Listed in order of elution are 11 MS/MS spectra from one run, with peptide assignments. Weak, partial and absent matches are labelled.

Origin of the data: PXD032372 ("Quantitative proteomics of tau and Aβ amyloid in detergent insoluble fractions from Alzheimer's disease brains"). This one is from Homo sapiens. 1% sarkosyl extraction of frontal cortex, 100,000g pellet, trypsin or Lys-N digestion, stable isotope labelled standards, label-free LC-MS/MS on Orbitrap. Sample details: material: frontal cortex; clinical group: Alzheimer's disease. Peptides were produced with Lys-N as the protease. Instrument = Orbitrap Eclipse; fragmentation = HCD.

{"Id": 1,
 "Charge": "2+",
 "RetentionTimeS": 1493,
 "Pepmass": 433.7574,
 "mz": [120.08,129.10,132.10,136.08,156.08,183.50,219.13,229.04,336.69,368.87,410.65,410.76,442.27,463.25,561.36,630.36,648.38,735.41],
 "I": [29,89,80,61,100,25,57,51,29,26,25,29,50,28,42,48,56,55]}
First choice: KRIYSSL
ID confidence: highly likely
Backbone bonds with an ion: 2 of 6
Species: Homo sapiens
Peak identities: 132.10 -> y1; 219.13 -> y2; 648.38 -> b5; 735.41 -> b6; 136.08 -> imm Y

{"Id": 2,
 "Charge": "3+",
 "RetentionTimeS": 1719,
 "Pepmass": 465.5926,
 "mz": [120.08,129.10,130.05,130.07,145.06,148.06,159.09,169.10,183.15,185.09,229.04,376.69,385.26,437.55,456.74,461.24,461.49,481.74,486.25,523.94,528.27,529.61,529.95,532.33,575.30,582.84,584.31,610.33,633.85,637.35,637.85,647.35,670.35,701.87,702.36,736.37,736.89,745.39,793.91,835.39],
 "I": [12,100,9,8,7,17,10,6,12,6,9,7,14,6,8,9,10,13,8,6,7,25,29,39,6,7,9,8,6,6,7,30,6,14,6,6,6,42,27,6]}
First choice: not identified

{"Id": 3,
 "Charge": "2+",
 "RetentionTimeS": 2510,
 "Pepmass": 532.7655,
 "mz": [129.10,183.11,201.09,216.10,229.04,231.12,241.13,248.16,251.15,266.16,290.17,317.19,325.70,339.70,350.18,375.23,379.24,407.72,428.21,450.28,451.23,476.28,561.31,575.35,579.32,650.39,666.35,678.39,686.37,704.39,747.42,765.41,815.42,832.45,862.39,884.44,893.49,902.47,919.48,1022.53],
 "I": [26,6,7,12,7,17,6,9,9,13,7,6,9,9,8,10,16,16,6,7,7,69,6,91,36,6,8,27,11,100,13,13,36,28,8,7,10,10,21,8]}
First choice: KSPDEAYAIA
ID confidence: less likely
Peak identities: 428.21 -> b4; 862.39 -> b8
Likely also present: KHIAEVSQEVTRSL, 3+, precursor 532.96. Ions: 266.16 -> b2; 375.23 -> y3; 379.24 -> b3; 450.28 -> b4; 476.28 -> y4; 575.35 -> y5; 579.32 -> b5; 678.39 -> b6; 704.39 -> y6; 832.45 -> y7; 893.49 -> b8; 919.48 -> y8; 1022.53 -> b9

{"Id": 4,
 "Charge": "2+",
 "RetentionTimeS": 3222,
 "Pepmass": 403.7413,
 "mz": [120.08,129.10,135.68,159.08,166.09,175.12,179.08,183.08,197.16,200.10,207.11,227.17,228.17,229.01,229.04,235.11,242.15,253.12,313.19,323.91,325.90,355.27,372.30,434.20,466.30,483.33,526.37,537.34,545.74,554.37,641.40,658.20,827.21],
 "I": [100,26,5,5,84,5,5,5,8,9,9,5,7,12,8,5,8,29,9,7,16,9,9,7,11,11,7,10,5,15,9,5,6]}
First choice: KLLQASF
ID confidence: more likely than not
Peak identities: 166.09 -> y1; 253.12 -> y2; 355.27 -> b3; 483.33 -> b4; 554.37 -> b5; 641.40 -> b6; 235.11 -> y2-H2O; 434.20 -> y4-H2O; 466.30 -> b4-NH3; 537.34 -> b5-NH3; 526.37 -> a5; 159.08 -> internal AS; 200.10 -> internal QA; 227.17 -> internal LL; 313.19 -> internal LQA; 120.08 -> imm F

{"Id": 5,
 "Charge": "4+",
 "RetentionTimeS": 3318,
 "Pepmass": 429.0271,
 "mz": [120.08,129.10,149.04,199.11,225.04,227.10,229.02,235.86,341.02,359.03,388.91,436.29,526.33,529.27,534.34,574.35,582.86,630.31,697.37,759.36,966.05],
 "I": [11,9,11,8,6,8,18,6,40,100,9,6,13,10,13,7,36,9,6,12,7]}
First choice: KLPPLPAVERVKPRI
ID confidence: about even
Peak identities: 534.34 -> y9²⁺; 582.86 -> y10²⁺; 388.91 -> y10³⁺; 436.29 -> b4; 574.35 -> y10-NH3²⁺

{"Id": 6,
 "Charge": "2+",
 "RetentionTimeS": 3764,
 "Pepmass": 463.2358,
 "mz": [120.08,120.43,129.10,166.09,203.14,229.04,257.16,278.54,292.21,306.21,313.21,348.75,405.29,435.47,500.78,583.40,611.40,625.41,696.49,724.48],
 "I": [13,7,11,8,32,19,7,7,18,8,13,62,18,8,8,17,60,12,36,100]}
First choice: no reliable match

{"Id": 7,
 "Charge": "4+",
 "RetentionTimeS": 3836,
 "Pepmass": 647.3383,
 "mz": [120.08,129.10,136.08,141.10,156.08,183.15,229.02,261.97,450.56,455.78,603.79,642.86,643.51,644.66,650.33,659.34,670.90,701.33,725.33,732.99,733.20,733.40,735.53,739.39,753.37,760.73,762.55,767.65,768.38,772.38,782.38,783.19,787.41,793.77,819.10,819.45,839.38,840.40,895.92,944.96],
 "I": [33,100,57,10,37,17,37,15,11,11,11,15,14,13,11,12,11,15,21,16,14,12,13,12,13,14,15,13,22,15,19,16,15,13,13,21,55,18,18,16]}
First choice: KIKESLPIDIDQLSGRDFC[+57.0215]HSK
ID confidence: highly likely
Backbone bonds with an ion: 7 of 21
Species: Homo sapiens
Peak identities: 603.79 -> y10²⁺; 725.33 -> y12²⁺; 839.38 -> y14²⁺; 895.92 -> y15²⁺; 782.38 -> y20³⁺; 819.45 -> b15²⁺; 739.39 -> b19³⁺; 129.10 -> y1-H2O; 120.08 -> imm F

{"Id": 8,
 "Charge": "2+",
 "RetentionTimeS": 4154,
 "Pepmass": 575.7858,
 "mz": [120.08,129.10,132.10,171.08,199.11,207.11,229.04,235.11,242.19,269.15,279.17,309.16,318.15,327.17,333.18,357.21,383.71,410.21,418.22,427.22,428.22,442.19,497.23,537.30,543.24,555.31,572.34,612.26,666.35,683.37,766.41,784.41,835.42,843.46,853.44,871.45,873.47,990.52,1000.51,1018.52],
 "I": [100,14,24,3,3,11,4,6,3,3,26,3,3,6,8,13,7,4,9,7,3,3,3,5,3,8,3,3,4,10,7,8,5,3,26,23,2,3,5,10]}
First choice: not identified
A peptide near this m/z would explain some peaks: KLDPTQTSFL, 2+, precursor 575.31. Ions: 132.10 -> y1; 242.19 -> b2; 279.17 -> y2; 357.21 -> b3; 555.31 -> b5; 683.37 -> b6; 784.41 -> b7; 871.45 -> b8; 1018.52 -> b9

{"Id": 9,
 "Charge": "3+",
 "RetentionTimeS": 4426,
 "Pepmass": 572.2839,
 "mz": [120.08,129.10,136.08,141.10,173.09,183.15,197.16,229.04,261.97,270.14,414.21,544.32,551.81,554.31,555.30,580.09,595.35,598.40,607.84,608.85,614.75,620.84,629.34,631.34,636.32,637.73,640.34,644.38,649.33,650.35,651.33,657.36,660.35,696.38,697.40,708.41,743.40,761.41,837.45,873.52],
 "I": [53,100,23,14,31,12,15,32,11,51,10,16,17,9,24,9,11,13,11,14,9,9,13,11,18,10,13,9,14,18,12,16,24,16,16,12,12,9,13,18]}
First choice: unidentified

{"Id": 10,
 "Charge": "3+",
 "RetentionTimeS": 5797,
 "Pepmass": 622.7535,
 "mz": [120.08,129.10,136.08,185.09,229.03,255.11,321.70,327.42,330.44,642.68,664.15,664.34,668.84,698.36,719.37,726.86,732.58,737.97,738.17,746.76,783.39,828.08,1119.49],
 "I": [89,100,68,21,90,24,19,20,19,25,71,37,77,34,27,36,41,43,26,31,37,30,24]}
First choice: none found

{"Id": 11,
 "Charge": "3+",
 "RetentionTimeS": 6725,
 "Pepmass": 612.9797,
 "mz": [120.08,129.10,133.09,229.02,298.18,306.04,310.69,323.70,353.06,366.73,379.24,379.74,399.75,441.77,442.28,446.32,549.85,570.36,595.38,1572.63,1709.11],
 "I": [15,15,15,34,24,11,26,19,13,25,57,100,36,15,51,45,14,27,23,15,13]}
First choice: no confident match